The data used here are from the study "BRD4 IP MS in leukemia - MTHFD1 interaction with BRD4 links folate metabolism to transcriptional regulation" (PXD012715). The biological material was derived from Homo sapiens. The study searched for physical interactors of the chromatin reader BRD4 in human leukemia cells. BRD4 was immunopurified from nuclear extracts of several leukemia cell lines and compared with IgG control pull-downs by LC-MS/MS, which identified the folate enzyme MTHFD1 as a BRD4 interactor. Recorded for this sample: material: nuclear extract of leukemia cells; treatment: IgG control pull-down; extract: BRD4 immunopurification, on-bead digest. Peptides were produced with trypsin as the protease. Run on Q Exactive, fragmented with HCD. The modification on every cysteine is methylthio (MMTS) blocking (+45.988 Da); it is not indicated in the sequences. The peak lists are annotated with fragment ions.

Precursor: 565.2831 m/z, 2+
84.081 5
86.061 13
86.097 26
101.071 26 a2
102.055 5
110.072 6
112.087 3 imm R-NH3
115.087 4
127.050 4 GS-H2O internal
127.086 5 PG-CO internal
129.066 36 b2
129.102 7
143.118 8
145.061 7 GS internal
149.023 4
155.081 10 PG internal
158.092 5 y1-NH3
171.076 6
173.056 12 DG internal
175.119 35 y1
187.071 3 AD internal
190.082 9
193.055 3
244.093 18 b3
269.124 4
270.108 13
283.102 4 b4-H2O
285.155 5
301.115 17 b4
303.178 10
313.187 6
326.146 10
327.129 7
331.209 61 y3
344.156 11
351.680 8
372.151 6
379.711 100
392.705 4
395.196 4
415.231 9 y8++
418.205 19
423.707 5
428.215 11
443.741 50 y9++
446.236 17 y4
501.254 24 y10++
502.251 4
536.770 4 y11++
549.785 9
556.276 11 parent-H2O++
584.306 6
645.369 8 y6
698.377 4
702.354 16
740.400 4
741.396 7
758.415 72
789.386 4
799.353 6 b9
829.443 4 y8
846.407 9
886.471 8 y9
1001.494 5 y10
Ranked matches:
1. GADGSPGK[+14.0157]DGVR (fairly high)
Matched intensity: 46%; Bonds covered: 8 of 11; Protein's organism: Homo sapiens; Order taken from the database: S5-P6, G7-K8, G10-V11